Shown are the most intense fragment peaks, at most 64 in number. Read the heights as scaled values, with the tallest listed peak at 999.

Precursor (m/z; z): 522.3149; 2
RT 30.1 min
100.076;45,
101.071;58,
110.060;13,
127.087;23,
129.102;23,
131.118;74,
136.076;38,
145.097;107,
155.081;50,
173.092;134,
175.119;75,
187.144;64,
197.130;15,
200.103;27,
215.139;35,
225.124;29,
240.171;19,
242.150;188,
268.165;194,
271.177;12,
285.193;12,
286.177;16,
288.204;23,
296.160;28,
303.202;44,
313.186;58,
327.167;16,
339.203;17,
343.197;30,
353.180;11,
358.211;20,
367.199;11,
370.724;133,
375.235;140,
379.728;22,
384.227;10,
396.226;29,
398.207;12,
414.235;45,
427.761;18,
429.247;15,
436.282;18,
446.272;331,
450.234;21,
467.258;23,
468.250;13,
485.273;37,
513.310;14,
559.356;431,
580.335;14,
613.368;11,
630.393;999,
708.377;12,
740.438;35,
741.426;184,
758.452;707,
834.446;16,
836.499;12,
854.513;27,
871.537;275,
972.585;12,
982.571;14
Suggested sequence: ATLQALASLR [99%]
Mods: none; Calculated monoisotopic mass: 1042.6135 Da; Share of listed intensity explained: 90%; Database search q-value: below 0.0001; Organism: Akkermansia muciniphila; Stretches of unproven order: none
Marked peaks: y6 at 630.39, y7 at 758.45, y5 at 559.36, y4 at 446.27, y8 at 871.54, b3-H2O at 268.17, internal-LQ at 242.15, y7-NH3 at 741.43, y3 at 375.24, b2 at 173.09, y7-H2O++ at 370.72, a2 at 145.10, y1 at 175.12, internal-TL-CO at 187.14, Q immonium at 101.07, internal-LQA at 313.19, b2-H2O at 155.08, b4 at 414.24, b5 at 485.27, y7-H2O at 740.44, internal-TL at 215.14, internal-TLQ at 343.20, b4-H2O at 396.23, y8-NH3 at 854.51, internal-QA at 200.10, b5-H2O at 467.26, y2 at 288.20, y7++ at 379.73, y3-NH3 at 358.21, y8-NH3++ at 427.76, b3 at 286.18, y4-NH3 at 429.25, internal-TL-H2O at 197.13, parent-H2O++ at 513.31, b5-NH3 at 468.25, y9 at 972.59, y2-NH3 at 271.18, y6-NH3 at 613.37, internal-QALA at 384.23

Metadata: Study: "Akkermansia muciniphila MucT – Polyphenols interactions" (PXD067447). The sample was prepared from Akkermansia muciniphila ATCC BAA-835. The sample: strain: MucT (ATCC BAA-835); material: cells; medium: basal medium; treatment: vehicle control; time: 12 h. Digestion protease: trypsin. Fragmentation by HCD; spectra measured on Orbitrap Exploris 480.